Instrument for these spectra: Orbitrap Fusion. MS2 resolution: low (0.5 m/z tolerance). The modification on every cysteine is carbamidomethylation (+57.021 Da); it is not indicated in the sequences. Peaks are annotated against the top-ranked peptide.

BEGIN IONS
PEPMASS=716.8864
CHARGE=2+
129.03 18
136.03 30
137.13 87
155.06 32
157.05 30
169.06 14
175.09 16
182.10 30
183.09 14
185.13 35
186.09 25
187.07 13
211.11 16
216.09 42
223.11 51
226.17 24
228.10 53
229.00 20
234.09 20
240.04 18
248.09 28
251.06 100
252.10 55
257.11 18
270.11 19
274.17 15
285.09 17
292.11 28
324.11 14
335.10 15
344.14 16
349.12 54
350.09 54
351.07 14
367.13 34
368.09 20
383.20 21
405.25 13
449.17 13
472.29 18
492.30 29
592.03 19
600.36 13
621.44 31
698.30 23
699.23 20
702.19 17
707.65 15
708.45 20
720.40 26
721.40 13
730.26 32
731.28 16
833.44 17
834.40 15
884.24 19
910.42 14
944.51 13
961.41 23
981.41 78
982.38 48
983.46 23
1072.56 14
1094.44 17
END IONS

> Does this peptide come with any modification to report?
Yes, the peptide carries a heavy SILAC label on K12.

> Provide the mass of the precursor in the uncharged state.
The expression (m/z − 1.00728) × 2 evaluates to 1431.758 Da.

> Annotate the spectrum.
{"155.06": "y1 +K(+8.01)", "292.11": "y2 +H", "405.25": "y3 +L", "492.30": "y4 +S", "621.44": "y5 +E", "720.40": "y6 +V", "833.44": "y7 +L", "961.41": "y8 +Q", "216.09": "b2 +SQ", "344.14": "b3 +Q", "472.29": "b4 +Q", "600.36": "b5 +Q", "137.13": "y1-H2O", "274.17": "y2-H2O", "944.51": "y8-NH3", "1072.56": "y9-NH3", "721.40": "y6 M+1"}

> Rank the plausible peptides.
SQQQQLVESLHK(+8.01), probability 0.99

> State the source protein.
Nucleoporin p54 (NUP54, Q7Z3B4), residues 204 to 215.

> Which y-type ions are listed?
y1, y2, y3, y4, y5, y6, y7 and y8.

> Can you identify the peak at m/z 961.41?
The peak at m/z 961.41 comes from y8, that is, the last 8 residues (QLVESLHK), charge 1+.